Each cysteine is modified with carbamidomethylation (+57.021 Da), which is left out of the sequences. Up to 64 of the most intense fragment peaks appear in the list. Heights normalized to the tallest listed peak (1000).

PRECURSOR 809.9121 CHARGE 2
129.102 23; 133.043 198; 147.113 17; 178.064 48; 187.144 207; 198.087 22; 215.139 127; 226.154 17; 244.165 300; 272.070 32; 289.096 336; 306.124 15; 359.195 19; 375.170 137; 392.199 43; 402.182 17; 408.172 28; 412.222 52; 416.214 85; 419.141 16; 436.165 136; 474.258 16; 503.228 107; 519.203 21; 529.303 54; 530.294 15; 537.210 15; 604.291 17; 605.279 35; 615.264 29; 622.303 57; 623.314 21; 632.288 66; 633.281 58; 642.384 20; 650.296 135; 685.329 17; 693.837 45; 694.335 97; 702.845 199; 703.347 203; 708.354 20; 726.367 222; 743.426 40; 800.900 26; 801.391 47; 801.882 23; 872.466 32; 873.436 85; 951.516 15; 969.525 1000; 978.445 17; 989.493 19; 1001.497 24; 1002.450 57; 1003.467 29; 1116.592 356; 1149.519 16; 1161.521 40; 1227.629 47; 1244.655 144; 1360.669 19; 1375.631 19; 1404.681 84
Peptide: TLCQFPETLLGDPK
P(correct): 0.99
Modifications: only the fixed ones
Calculated monoisotopic mass: 1617.8072 Da
Explained intensity: 80%
Bond coverage: 12 of 13
Observed mass: 1617.810 Da
Explained peaks:
- y1-H2O, 129.102
- immonium C(cam), 133.043
- y1, 147.113
- a2, 187.144
- b2, 215.139
- y2-H2O, 226.154
- y2, 244.165
- int CQ, 289.096
- y3, 359.195
- b3, 375.170
- int LCQ, 402.182
- y4, 416.214
- int CQF, 436.165
- b4, 503.228
- y5, 529.303
- a5, 622.303
- b5-H2O, 632.288
- y6, 642.384
- b5, 650.296
- y12-H2O^2, 693.837
- y12-NH3^2, 694.335
- y12^2, 702.845
- y12^2 13C, 703.347
- y7, 743.426
- precursor-H2O^2, 800.900
- precursor-NH3^2, 801.391
- y8, 872.466
- y9-H2O, 951.516
- y9, 969.525
- y10, 1116.592
- y11-NH3, 1227.629
- y11, 1244.655
- y12, 1404.681

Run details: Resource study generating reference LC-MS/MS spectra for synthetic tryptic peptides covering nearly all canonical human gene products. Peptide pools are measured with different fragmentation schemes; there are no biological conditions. Experimental condition: run type: standard. Precursors were fragmented using HCD. No biological sample was used; the peptides were synthesised.